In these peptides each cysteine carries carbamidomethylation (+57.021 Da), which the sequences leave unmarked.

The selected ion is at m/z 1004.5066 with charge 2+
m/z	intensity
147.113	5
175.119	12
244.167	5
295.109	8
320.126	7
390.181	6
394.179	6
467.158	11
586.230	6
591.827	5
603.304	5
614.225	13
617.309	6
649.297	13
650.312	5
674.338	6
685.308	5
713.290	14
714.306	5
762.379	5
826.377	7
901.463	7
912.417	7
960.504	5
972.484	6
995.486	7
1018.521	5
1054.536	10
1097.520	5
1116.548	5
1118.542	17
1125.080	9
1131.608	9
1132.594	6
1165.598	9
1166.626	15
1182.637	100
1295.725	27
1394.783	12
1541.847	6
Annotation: 175.119 [y1+ +R], 603.304 [y4+ +H(ox)FQ], 674.338 [y5+ +A], 901.463 [y7+ +QV], 1182.637 [y10+ +PAL], 591.827 [y10++], 1295.725 [y11+ +I], 1394.783 [y12+ +V], 1541.847 [y13+ +F], 320.126 [b3+ +GDF], 467.158 [b4+ +M(ox)], 614.225 [b5+ +F], 713.290 [b6+ +V], 826.377 [b7+ +I], 1165.598 [y10-NH3+], 649.297 [b6-CH4SO+], 762.379 [b7-CH4SO+], 586.230 [a5+], 995.486 [precursor-H2O++], 295.109 [int(FM(ox))], 394.179 [int(M(ox)FV)]
Peptide call: GDFM(ox)FVIPALQVAH(ox)FQR 0.70

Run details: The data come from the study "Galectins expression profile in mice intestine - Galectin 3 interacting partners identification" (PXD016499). Sample from Mus musculus. Sample conditions: strain: C57BL/6; material: jejunum enterocytes. The proteins had been digested by trypsin. Fragmentation | HCD.